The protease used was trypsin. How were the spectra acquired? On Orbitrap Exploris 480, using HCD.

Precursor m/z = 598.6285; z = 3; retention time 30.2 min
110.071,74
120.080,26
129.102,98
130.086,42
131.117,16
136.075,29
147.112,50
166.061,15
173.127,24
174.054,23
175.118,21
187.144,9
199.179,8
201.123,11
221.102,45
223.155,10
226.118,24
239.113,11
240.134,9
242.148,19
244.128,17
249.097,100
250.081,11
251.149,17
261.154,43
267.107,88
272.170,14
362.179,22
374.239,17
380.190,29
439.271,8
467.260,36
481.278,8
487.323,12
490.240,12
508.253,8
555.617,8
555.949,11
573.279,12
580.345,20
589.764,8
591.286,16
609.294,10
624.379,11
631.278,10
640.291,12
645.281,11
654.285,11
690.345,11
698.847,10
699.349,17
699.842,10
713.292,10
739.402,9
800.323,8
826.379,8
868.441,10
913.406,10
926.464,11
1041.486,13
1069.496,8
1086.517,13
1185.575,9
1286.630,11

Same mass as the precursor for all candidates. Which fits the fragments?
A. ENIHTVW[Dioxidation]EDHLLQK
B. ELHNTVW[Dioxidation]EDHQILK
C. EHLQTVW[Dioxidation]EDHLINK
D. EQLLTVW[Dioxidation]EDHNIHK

Select C (EHLQTVW[Dioxidation]EDHLINK).

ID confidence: probable
Assignments: {"249.097": "b2-H2O", "129.102": "y1-H2O", "267.107": "b2", "110.071": "Imm-H", "147.112": "y1", "261.154": "y2", "130.086": "y1-NH3", "380.190": "b3", "173.127": "int TV-CO", "362.179": "b3-H2O", "242.148": "int LQ", "244.128": "y2-NH3", "251.149": "int HL", "374.239": "y3", "699.349": "y11-H2O 2+ iso1", "591.286": "b5-H2O", "1086.517": "y8", "487.323": "y4", "490.240": "b4-H2O", "1286.630": "y10", "201.123": "int TV", "239.113": "a2", "645.281": "b10-H2O 2+", "624.379": "y5", "690.345": "b6-H2O", "654.285": "b10 2+", "555.949": "y13 3+ iso1", "698.847": "y11-H2O 2+", "868.441": "y7", "609.294": "b5", "223.155": "int HL-CO", "1185.575": "y9", "739.402": "y6", "508.253": "b4", "555.617": "y13 3+", "1069.496": "y8-NH3"}